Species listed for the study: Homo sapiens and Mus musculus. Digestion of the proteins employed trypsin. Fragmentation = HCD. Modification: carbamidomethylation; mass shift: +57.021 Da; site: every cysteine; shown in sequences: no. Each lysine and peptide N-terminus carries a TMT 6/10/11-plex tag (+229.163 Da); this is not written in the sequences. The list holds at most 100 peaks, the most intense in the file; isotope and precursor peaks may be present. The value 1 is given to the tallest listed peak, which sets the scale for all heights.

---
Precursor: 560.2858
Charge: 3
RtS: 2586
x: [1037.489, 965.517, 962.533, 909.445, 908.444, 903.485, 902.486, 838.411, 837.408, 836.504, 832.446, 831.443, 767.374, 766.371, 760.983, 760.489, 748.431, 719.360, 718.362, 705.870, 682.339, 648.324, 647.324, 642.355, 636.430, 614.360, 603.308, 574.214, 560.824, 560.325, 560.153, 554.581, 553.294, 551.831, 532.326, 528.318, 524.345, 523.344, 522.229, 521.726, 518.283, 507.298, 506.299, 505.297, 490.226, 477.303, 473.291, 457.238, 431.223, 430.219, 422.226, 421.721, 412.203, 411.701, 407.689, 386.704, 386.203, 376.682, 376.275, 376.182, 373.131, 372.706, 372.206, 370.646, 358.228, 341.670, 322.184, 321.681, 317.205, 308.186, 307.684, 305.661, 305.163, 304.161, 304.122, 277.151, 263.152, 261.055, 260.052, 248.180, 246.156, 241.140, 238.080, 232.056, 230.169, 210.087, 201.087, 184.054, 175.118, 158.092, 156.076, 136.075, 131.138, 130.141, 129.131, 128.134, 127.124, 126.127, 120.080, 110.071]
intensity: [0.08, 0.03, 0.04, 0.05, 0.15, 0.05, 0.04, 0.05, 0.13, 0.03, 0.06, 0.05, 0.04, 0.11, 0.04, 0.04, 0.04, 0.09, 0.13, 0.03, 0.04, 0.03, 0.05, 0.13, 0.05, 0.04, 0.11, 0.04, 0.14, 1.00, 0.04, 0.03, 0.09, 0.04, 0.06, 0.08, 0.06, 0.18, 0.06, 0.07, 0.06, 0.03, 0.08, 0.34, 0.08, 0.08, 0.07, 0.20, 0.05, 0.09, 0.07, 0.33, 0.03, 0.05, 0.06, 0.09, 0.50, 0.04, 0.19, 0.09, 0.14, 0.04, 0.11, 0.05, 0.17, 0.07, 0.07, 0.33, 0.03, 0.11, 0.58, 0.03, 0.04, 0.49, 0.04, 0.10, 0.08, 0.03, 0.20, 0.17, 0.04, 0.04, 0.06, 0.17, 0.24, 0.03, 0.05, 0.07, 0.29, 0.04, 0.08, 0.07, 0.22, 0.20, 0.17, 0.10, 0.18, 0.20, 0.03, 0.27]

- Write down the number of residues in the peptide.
  The peptide is 12 residues long.

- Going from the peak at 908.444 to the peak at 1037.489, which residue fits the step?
  The gap amounts to 129.045; the matching residue is glutamate (E) at residue mass 129.043.

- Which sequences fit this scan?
  QFHEAAYLADER
P(correct): 0.99

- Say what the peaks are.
  * 386.203 = b4^2
* 304.161 = y2
* 505.297 = b2
* 321.681 = b3^2
* 421.721 = b5^2
* 175.118 = y1
* 110.071 = H immonium
* 230.169 = whole tag
* 131.138 = tag reporter
* 130.141 = tag reporter
* 457.238 = b6^2
* 126.127 = tag reporter
* 127.124 = tag reporter
* 358.228 = b1
* 129.131 = tag reporter
* 908.444 = y8
* 837.408 = y7
* 642.355 = b3
* 603.308 = y5
* 766.371 = y6
* 128.134 = tag reporter
* 386.704 = b4^2+i
* 490.226 = y4
* 477.303 = a2
* 1037.489 = y9
* 506.299 = b2+i
* 136.075 = Y immonium
* 322.184 = b3^2+i
* 422.226 = b5^2+i
* 838.411 = y7+i
* 201.087 = internal EA
* 909.445 = y8+i
* 305.163 = y2+i
* 614.360 = a3
* 158.092 = y1-NH3
* 767.374 = y6+i
* 507.298 = b2+2i
* 120.080 = F immonium

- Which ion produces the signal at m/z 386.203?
  Assignment for m/z 386.203: b4^2, i.e. the first 4 residues (QFHE), charge 2+.

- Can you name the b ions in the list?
  b1, b2, b3, b4, b5 and b6.

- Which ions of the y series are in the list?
  y1, y2, y4, y5, y6, y7, y8 and y9.

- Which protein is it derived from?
  Anion exchange protein 2 (SLC4A2, P04920, Homo sapiens), residues 584 to 595; number of other genes with the same peptide: 1.